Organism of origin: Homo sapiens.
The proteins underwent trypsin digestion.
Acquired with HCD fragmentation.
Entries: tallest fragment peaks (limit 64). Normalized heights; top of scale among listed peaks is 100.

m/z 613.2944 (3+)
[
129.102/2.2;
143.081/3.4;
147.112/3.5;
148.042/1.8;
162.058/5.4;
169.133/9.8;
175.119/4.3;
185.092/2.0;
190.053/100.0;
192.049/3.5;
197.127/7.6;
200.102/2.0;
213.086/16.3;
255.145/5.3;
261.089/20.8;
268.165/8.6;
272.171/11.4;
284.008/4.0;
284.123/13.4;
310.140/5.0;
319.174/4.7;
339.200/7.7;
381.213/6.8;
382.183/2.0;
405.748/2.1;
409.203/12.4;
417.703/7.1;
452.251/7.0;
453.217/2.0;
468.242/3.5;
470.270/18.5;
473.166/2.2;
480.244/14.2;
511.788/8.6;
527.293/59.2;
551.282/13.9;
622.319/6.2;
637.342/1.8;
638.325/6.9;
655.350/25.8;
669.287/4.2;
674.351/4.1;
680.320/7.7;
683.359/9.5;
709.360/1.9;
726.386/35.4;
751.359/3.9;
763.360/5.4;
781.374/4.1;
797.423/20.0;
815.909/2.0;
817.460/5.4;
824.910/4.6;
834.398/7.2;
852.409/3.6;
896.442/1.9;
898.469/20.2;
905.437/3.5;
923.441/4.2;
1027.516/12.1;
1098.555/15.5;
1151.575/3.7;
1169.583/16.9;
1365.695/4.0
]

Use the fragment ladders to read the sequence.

For the precursor at m/z 613.2944 in charge state 3+, the neutral mass is 1836.861 Da.

y series, read from the C-terminus, starting from water plus a proton (19.018):
y1 175.119: +156.101 = R
y2 272.171: +97.052 = P
y4 470.270: +198.099 = a gap (could be P + T, in either order)
y5 527.293: +57.023 = G
y6 655.350: +128.057 = Q
y7 726.386: +71.036 = A
y8 797.423: +71.037 = A
y9 898.469: +101.046 = T
y10 1027.516: +129.047 = E
y11 1098.555: +71.039 = A
y12 1169.583: +71.028 = A
y14 1365.695: +196.112 = a gap (could be P + V, in either order)
Between the last y ion and the whole peptide (MH+): 472.17 = a gap (residues unknown)

Reading from the N-terminal end, the b series starts at a proton (1.007):
b1 190.053: +189.046 = M(+15.99) with the terminal +42.01
b2 261.089: +71.036 = A
b4 473.166: +212.077 = a gap (could be D + P, in either order)
b6 669.287: +196.121 = a gap (could be P + V, in either order)

These singly charged ions give only part of the sequence: (+42.01)-M(+15.99)A[gap 212.077][gap 196.121]AAETAAQG[gap 198.099]PR.

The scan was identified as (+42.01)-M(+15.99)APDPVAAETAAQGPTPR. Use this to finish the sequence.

PD accounts for the 212.077 gap (calc. 212.080).
PV accounts for the 196.121 gap (calc. 196.121).
PT accounts for the 198.099 gap (calc. 198.100).
Whole peptide: calculated 1836.868 Da, measured 1836.861.

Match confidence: confident
Fragment matches:
143.081: internal-AA
162.058: a_1
169.133: internal-PV-CO
175.119: y_1
185.092: internal-PD-CO
190.053: b_1
197.127: internal-PV
200.102: internal-AQ
213.086: internal-PD
255.145: y_2-NH3
261.089: b_2
268.165: internal-PVA
272.171: y_2
284.123: internal-APD
310.140: internal-PDP
319.174: y_6-H2O²⁺
339.200: internal-PVAA
468.242: internal-PVAAE
470.270: y_4
473.166: b_4
480.244: internal-PDPVA
527.293: y_5
551.282: internal-PDPVAA
637.342: y_6-H2O
638.325: y_6-NH3
655.350: y_6
669.287: b_6
674.351: y_14-H2O²⁺
683.359: y_14²⁺
709.360: y_7-NH3
726.386: y_7
797.423: y_8
815.909: y_17-H2O²⁺
824.910: y_17²⁺
898.469: y_9
1027.516: y_10
1098.555: y_11
1151.575: y_12-H2O
1169.583: y_12
1365.695: y_14